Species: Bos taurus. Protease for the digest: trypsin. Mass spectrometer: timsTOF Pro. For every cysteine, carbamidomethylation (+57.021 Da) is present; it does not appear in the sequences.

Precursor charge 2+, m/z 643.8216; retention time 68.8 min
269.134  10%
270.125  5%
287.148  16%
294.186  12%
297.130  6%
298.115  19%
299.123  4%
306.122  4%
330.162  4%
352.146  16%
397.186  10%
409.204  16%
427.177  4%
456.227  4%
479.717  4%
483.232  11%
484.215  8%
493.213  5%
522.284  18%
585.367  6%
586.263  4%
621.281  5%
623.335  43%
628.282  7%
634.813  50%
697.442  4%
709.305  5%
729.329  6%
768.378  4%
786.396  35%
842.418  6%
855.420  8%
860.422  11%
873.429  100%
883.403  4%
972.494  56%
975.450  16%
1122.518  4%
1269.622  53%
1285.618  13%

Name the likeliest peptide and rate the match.
QWVSYTIDFK, probability 99%

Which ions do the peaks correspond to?
287.15: a(2), 297.13: b(2)-H2O, 298.12: b(2)-NH3, 330.16: int(TID), 352.15: int(SYT), 397.19: b(3)-NH3, 409.20: y(3), 483.23: b(4)-H2O, 484.22: b(4)-NH3, 522.28: y(4), 623.34: y(5), 634.81: p-H2O²⁺, 786.40: y(6), 855.42: y(7)-H2O, 860.42: b(7)-H2O, 873.43: y(7), 972.49: y(8), 975.45: b(8)-H2O, 1122.52: b(9)-H2O

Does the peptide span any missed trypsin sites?
There are none.